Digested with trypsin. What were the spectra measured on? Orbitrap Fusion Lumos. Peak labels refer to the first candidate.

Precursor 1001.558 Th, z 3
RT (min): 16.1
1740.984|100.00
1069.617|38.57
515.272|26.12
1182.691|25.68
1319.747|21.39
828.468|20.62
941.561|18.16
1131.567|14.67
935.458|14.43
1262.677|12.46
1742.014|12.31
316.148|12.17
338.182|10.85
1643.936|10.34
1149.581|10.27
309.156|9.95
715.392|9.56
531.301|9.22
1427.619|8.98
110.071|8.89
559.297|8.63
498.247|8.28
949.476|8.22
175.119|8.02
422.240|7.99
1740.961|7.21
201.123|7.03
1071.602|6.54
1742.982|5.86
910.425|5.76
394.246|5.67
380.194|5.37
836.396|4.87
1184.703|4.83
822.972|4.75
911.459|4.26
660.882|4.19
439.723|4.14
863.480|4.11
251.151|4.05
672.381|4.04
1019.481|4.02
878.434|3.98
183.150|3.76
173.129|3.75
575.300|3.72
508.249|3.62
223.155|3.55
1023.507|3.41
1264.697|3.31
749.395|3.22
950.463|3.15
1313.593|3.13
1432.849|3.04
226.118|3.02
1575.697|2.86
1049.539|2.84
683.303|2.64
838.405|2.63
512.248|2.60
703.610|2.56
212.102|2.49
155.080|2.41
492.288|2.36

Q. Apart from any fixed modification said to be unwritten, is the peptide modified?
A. No reportable modification.

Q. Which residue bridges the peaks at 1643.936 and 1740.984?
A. A gap of 97.048 fits proline (P), residue mass 97.053.

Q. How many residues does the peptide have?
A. Peptide length = 27 residues.

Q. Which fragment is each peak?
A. imm. H = 110.071 | int(PG) = 155.080 | int(VT-CO) = 173.129 | y1 = 175.119 | a2 = 183.150 | int(VT) = 201.123 | int(PN) = 212.102 | int(LH-CO) = 223.155 | int(PQ) = 226.118 | int(LH) = 251.151 | int(PPN) = 309.156 | int(PGPQ) = 380.194 | int(LPPN) = 422.240 | y4-NH3 = 498.247 | int(PGPQQ) = 508.249 | y4 = 515.272 | int(PPNLH) = 559.297 | int(PPNLHL) = 672.381 | y6 = 715.392 | b7 = 749.395 | y7 = 828.468 | b8 = 878.434 | y8 = 941.561 | b9 = 949.476 | y9 = 1069.617 | b11-H2O = 1131.567 | b11 = 1149.581 | y10 = 1182.691 | b12 = 1262.677 | y11 = 1319.747 | y12 = 1432.849 | y14 = 1643.936 | y15 = 1740.984

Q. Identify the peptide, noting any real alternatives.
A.
- LPGPQQQEAVTLPPNLHLQILSIPGWR [0.99]